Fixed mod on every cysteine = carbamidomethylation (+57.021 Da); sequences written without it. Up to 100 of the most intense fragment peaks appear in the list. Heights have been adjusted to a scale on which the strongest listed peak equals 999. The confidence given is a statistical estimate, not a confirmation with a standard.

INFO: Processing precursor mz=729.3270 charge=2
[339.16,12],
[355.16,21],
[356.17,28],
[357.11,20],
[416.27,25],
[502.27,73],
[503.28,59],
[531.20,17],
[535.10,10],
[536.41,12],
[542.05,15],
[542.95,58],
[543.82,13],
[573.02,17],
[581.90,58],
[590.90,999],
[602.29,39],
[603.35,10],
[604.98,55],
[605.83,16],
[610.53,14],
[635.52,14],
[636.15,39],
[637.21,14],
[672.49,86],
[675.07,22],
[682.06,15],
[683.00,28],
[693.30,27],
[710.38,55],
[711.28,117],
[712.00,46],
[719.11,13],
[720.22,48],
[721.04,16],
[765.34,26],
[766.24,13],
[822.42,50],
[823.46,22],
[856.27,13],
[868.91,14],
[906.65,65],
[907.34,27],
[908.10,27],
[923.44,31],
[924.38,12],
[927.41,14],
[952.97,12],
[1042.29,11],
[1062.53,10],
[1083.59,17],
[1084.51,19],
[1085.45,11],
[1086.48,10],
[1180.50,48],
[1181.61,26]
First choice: GGYPCTGYADGALR, probability 0.99
Mods: only the fixed ones
Molecular formula: C62H92N18O21S
Precursor mass error: -0.7 ppm
Intensity explained: 58%
Bonds covered: 7 of 13
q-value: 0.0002
Observed mass: 1456.639 Da
Residues the ladder does not order: P4-C5, A9-D10, G11-R14
What each peak is: 416.27 y4+; 590.90 y11++; 602.29 y6+; 603.35 y6+ M+1; 636.15 b6+; 637.21 b6+ M+1; 672.49 y12++; 693.30 b7+; 720.22 p-H2O++; 765.34 y7+; 766.24 y7+ M+1; 822.42 y8+; 823.46 y8+ M+1; 923.44 y9+; 924.38 y9+ M+1; 1180.50 y11+; 1181.61 y11+ M+1

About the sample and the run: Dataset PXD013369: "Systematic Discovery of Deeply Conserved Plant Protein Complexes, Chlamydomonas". The specimen is from Chlamydomonas reinhardtii. The sample: run type: fraction series; strain: UTEX 2337 (cell wall-less); material: whole cells; extract: nuclear extract (CelLytic PN kit); method: size exclusion fractionation (BioSep-SEC-s4000), Orbitrap Fusion; fraction: 14. The digest was prepared with trypsin. Low-resolution MS/MS; allow 0.5 m/z on fragment masses.